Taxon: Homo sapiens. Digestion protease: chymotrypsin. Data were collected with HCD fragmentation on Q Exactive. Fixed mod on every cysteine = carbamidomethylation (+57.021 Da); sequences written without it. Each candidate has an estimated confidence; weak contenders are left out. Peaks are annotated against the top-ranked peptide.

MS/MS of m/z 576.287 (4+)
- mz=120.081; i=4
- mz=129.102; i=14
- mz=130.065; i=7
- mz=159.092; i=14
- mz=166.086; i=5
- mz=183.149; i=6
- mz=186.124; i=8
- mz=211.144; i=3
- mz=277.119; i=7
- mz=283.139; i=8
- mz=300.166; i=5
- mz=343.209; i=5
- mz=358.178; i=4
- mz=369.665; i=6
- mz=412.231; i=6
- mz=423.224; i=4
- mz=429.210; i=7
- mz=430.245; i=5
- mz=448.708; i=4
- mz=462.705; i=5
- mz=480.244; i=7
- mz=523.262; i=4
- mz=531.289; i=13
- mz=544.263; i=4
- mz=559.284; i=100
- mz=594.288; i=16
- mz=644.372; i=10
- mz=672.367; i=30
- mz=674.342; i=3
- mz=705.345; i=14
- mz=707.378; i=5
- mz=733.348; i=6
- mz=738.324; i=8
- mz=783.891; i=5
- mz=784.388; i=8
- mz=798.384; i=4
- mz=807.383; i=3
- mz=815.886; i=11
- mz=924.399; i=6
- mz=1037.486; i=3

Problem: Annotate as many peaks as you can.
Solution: 166.086 [y1] | 423.224 [y3] | 480.244 [y4] | 594.288 [y5] | 707.378 [y6] | 815.886 [y13 2+] | 544.263 [y13 3+] | 343.209 [b3] | 430.245 [b4] | 559.284 [b5] | 672.367 [b6] | 705.345 [b12 2+] | 798.384 [b13 2+] | 277.119 [y2-H2O] | 783.891 [y13-CH4SO 2+] | 412.231 [b4-H2O] | 531.289 [a5] | 644.372 [a6] | 183.149 [internal-LP-CO] | 186.124 [internal-GK] | 211.144 [internal-LP] | 300.166 [internal-NGK] | 358.178 [internal-PIM[Oxidation]] | 429.210 [internal-NGKE] | 738.324 [internal-PIM[Oxidation]HQD] | 120.081 [Imm-F] | 159.092 [Imm-W] | 784.388 [y13-CH4SO 2+ 13C]

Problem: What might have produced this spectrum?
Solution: RSVSELPIM[Oxidation]HQDWLNGKEF
Conf.: 0.98

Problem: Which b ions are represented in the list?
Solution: b3, b4, b5, b6, b12 and b13.

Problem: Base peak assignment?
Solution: Ion: b5. m/z: 559.284. Corresponds to the first 5 residues (RSVSE), charge 1+.

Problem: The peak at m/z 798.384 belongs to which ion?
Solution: Peak m/z 798.384 -> b13 2+: the first 13 residues (RSVSELPIMHQDW), charge 2+.

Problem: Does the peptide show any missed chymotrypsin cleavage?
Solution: Yes; the enzyme missed 2, after W13 and L14.